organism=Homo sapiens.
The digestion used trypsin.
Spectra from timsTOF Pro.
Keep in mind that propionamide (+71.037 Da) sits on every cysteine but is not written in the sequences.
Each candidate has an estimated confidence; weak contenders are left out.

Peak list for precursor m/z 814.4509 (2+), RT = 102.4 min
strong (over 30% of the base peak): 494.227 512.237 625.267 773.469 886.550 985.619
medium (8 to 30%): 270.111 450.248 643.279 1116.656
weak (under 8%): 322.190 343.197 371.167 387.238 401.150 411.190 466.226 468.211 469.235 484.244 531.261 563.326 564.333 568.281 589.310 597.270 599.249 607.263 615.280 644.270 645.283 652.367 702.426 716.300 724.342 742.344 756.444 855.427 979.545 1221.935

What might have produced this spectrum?
(pyro)-QLADTMVLPIIQFR
Confidence: 99%

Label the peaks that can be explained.
y(2): 322.190
y(3): 450.248
y(4): 563.326
y(6): 773.469
y(7): 886.550
y(8): 985.619
y(9): 1116.656
b(4): 411.190
b(5): 512.237
b(6): 643.279
b(7): 742.344
b(8): 855.427
y(6)-NH3: 756.444
b(5)-H2O: 494.227
b(6)-H2O: 625.267
b(7)-H2O: 724.342
a(5): 484.244
a(6): 615.280

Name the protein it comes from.
DCC-interacting protein 13-beta (APPL2, Q8NEU8), residues 106 to 119.

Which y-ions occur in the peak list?
y2, y3, y4, y6, y7, y8 and y9.